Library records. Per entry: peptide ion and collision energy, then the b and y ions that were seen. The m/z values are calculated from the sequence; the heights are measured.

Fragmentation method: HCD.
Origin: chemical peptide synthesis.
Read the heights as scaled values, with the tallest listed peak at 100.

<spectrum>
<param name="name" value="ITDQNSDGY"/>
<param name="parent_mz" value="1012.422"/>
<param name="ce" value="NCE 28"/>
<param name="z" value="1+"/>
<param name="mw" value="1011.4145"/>
<MZ>182.081 215.139 239.103 330.166 354.130 441.162 458.225 555.205 572.267 659.299 683.263 774.326 798.290 831.348 899.338</MZ>
<intensity>5 37 10 12 19 24 71 75 100 52 34 83 39 28 40</intensity>
<ann>"y1" "b2" "y2" "b3" "y3" "y4" "b4" "y5" "b5" "b6" "y6" "b7" "y7" "b8" "y8"</ann>
</spectrum>

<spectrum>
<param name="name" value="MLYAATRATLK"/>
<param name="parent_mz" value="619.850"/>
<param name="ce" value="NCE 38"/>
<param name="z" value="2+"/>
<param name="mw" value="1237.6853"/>
<MZ>147.113 245.132 260.197 361.245 380.737 408.195 416.256 432.282 479.232 497.788 554.330 588.383 689.430 760.468 807.418 831.505 878.455 979.503 994.568 1107.652</MZ>
<intensity>22 45 7 4 2 9 2 3 2 10 6 4 14 49 3 80 2 7 100 14</intensity>
<ann>"y1" "b2" "y2" "y3" "y7^2" "b3" "y8^2" "y4" "b4" "y9^2" "y10^2" "y5" "y6" "y7" "b7" "y8" "b8" "b9" "y9" "y10"</ann>
</spectrum>

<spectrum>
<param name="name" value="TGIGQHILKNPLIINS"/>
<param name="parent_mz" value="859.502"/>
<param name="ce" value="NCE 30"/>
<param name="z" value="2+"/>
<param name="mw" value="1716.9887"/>
<MZ>159.076 220.093 272.160 329.182 333.177 446.261 457.241 474.785 531.806 580.333 594.299 636.875 656.398 693.417 707.383 749.959 806.980 820.468 898.536 948.562 1011.620 1062.605 1124.704 1159.658 1261.763 1272.742 1385.826 1498.910</MZ>
<intensity>2 24 6 3 14 6 6 5 21 32 23 84 15 100 41 27 10 43 4 16 7 26 3 4 6 15 18 2</intensity>
<ann>"b2" "y2" "b3" "b4" "y3" "y4" "b5" "b9^2" "b10^2" "b11^2" "b6" "b12^2" "y6" "b13^2" "b7" "b14^2" "b15^2" "b8" "y8" "b9" "y9" "b10" "y10" "b11" "y11" "b12" "b13" "b14"</ann>
</spectrum>

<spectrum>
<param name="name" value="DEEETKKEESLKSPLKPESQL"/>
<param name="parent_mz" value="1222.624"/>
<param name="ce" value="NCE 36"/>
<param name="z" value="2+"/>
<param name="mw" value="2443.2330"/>
<MZ>245.077 260.160 347.193 374.119 476.235 503.162 573.288 604.210 701.383 767.368 860.400 911.520 921.023 936.483 989.442 998.552 1118.485 1126.647 1205.517</MZ>
<intensity>53 8 23 34 4 19 100 12 29 4 14 23 3 3 13 10 7 6 5</intensity>
<ann>"b2" "y2" "y3" "b3" "y4" "b4" "y5" "b5" "y6" "b13^2" "b7" "y8" "y16^2" "b16^2" "b8" "y9" "b9" "y10" "b10"</ann>
</spectrum>

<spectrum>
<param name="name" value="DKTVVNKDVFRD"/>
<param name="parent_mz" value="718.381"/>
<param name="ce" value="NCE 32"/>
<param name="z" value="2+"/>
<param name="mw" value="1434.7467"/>
<MZ>244.129 290.146 345.177 437.214 444.245 447.227 496.762 536.283 543.314 546.296 596.820 651.310 651.862 657.357 660.867 779.405 893.448 900.479 992.516 1091.584 1192.632</MZ>
<intensity>35 6 26 6 19 3 10 32 13 16 45 32 13 3 61 26 77 3 100 42 42</intensity>
<ann>"b2" "y2" "b3" "y3" "b4" "y7^2" "y8^2" "y4" "b5" "y9^2" "y10^2" "y5" "b11^2" "b6" "y11^2" "y6" "y7" "b8" "y8" "y9" "y10"</ann>
</spectrum>

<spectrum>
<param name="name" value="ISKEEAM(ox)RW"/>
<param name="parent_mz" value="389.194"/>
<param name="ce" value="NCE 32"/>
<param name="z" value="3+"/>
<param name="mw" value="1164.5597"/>
<MZ>205.097 361.198 483.229 508.234 526.745 579.271 708.313 837.356</MZ>
<intensity>8 14 18 14 35 31 45 100</intensity>
<ann>"y1" "y2" "y7^2" "y3" "y8^2" "y4" "y5" "y6"</ann>
</spectrum>

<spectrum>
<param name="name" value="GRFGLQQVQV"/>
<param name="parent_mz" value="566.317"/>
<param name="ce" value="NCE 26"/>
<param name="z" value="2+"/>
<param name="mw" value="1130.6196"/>
<MZ>118.086 214.130 246.145 330.185 345.213 361.198 394.214 418.220 443.748 473.272 507.778 531.304 601.330 659.362 787.421 886.489 918.504 1014.548</MZ>
<intensity>4 6 35 9 5 1 37 2 41 3 18 14 2 32 69 100 2 11</intensity>
<ann>"y1" "b2" "y2" "b6^2" "y3" "b3" "b7^2" "b4" "b8^2" "y4" "b9^2" "b5" "y5" "b6" "b7" "b8" "y8" "b9"</ann>
</spectrum>

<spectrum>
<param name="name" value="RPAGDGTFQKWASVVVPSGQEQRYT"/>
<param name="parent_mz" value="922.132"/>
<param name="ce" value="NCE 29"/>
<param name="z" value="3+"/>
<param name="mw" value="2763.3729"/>
<MZ>120.066 497.247 533.252 567.289 582.786 622.812 655.316 658.331 701.847 751.381 800.915 802.384 850.449 930.443 968.443 1058.538 1065.496 1164.564 1263.633 1362.701 1449.733 1520.770</MZ>
<intensity>3 11 13 7 5 11 7 16 7 14 17 14 9 26 5 8 100 33 29 5 11 11</intensity>
<ann>"y1" "b5" "y9^2" "y4" "y10^2" "b11^2" "b7" "b12^2" "b13^2" "b14^2" "b15^2" "b8" "b16^2" "b9" "y8" "b10" "y9" "y10" "y11" "y12" "y13" "y14"</ann>
</spectrum>

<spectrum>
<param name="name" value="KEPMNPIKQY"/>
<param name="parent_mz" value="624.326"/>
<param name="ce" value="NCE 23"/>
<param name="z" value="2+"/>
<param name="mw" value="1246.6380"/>
<MZ>182.081 258.145 310.140 438.235 486.238 495.758 533.789 560.279 600.281 648.372 762.414 810.418 938.513 990.508 1119.550</MZ>
<intensity>8 15 33 25 6 30 98 11 14 32 11 31 81 100 16</intensity>
<ann>"y1" "b2" "y2" "y3" "b4" "y8^2" "b9^2" "y9^2" "b5" "y5" "y6" "b7" "b8" "y8" "y9"</ann>
</spectrum>

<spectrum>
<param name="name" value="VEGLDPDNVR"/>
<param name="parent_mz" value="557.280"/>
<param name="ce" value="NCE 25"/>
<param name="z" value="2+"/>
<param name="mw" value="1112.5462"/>
<MZ>175.119 229.118 274.187 286.140 300.659 358.172 388.230 399.224 443.225 503.257 507.746 514.251 600.310 715.337 828.421 885.442 1014.485</MZ>
<intensity>2 74 2 37 6 4 4 10 3 2 11 20 100 51 7 86 8</intensity>
<ann>"y1" "b2" "y2" "b3" "y5^2" "y6^2" "y3" "b4" "y8^2" "y4" "y9^2" "b5" "y5" "y6" "y7" "y8" "y9"</ann>
</spectrum>

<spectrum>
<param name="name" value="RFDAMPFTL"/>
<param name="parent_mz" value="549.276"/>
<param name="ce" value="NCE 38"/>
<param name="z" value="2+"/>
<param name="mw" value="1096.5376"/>
<MZ>132.102 233.150 304.177 419.204 477.271 490.241 621.281 718.334 865.403</MZ>
<intensity>20 24 2 24 2 43 100 4 21</intensity>
<ann>"y1" "y2" "b2" "b3" "y4" "b4" "b5" "b6" "b7"</ann>
</spectrum>